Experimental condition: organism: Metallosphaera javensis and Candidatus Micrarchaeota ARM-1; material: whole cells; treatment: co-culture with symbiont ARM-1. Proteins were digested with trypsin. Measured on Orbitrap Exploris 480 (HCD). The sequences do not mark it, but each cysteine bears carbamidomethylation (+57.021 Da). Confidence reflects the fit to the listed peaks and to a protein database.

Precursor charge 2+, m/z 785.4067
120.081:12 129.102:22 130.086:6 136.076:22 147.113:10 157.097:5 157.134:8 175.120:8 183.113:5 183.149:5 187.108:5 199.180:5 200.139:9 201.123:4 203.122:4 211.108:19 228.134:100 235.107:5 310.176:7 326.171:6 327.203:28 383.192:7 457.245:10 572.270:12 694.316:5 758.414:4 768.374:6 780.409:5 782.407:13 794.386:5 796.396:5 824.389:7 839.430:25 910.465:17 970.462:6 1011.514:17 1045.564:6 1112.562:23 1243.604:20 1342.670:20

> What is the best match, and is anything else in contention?
1. VQVMTTAGPIDFYK (highly likely, 90%)

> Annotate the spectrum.
120.081 is immonium F | 129.102 is y1-H2O | 130.086 is y1-NH3 | 136.076 is immonium Y | 147.113 is y1 | 200.139 is a2 | 211.108 is b2-NH3 | 228.134 is b2 | 310.176 is y2 | 326.171 is int PID | 327.203 is b3 | 383.192 is int GPID | 457.245 is y3 | 572.270 is y4 | 782.407 is y6 | 839.430 is y7 | 910.465 is y8 | 1011.514 is y9 | 1112.562 is y10 | 1243.604 is y11 | 1342.670 is y12

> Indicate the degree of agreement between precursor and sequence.
Referenced to the computed m/z of 785.4027, the error is +5.1 ppm.